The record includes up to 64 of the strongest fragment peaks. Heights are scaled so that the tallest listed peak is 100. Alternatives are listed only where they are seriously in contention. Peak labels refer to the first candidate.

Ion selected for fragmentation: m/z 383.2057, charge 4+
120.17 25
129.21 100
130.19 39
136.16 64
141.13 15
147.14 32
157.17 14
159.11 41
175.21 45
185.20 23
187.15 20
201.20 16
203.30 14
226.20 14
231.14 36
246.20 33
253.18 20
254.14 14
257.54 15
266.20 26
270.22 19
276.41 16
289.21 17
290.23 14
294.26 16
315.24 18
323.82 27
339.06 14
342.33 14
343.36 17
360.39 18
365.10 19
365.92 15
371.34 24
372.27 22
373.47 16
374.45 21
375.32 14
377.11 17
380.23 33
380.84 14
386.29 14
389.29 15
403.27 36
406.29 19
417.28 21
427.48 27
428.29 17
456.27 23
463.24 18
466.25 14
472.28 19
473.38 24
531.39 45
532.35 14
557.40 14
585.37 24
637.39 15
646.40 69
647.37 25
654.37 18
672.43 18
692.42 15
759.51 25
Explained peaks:
* 175.21 = y(1)
* 289.21 = y(2)
* 403.27 = y(3)
* 531.39 = y(4)
* 646.40 = y(5)
* 759.51 = y(6)
* 380.23 = y(6) 2+
* 270.22 = b(2)
* 456.27 = b(4)
* 585.37 = b(5)
* 672.43 = b(6)
* 157.17 = y(1)-H2O
* 654.37 = b(6)-H2O
* 386.29 = b(7) 2+ or y(3)-NH3
* 557.40 = a(5) or y(10)-H2O 2+
* 532.35 = y(4) isotope
* 647.37 = y(5) isotope
ID: IREGESVIDKNNR
Certainty: 0.99
Mods: none; Theoretical neutral mass: 1528.7958 Da; Intensity explained: 30%; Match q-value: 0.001; Precursor neutral mass: 1528.794 Da; Order not shown by the fragments: I1-R2, E3-G4

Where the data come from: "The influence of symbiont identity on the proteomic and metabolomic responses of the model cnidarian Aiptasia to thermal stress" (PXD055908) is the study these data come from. The biological material was derived from Exaiptasia diaphana. Experimental condition: material: host tissue fraction (symbionts removed). The protease used was trypsin. Tandem mass spectra were obtained on Orbitrap Fusion Lumos by means of HCD fragmentation. MS2 resolution: low (0.5 m/z tolerance).